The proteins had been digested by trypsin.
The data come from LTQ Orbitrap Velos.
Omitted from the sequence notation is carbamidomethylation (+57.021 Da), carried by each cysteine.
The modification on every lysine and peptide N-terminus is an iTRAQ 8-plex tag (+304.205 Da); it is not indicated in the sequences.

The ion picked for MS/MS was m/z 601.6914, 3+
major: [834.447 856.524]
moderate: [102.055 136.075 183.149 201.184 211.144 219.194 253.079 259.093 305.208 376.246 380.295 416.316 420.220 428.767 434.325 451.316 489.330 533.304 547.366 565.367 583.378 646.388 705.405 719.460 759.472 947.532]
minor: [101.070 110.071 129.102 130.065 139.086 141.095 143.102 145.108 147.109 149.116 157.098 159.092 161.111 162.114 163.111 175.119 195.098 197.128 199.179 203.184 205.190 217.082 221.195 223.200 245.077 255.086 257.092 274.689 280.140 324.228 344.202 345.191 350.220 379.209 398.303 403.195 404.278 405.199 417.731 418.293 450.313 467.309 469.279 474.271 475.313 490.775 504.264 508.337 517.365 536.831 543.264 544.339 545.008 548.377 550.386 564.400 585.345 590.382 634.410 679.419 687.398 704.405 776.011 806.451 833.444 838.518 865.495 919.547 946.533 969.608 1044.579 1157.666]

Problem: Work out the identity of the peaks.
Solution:
| m/z | ion |
|---|---|
| 175.12 | y1 |
| 420.22 | y4 |
| 533.30 | y5 |
| 646.39 | y6 |
| 759.47 | y7 |
| 856.52 | y8 |
| 428.77 | y8(2+) |
| 969.61 | y9 |
| 376.25 | b1 |
| 489.33 | b2 |
| 590.38 | b3 |
| 705.41 | b4 |
| 834.45 | b5 |
| 947.53 | b6 |
| 1044.58 | b7 |
| 1157.67 | b8 |
| 345.19 | y3-18 |
| 403.20 | y4-17 |
| 838.52 | y8-18 |
| 687.40 | b4-18 |
| 806.45 | a5 |
| 183.15 | LP-28 internal |
| 211.14 | LP internal |
| 217.08 | TD internal |
| 245.08 | DE internal |
| 324.23 | LPI internal |
| 102.06 | imm(E) |

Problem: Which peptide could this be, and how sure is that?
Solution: ALTDELPILIGTSR
Est. probability: 99%
Also possible: none close

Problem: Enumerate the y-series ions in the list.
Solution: y1, y4, y5, y6, y7, y8 and y9.

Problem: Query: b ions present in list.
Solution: b1, b2, b3, b4, b5, b6, b7 and b8.

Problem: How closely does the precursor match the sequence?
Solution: theoretical_mz=601.6891; error=+3.7 ppm.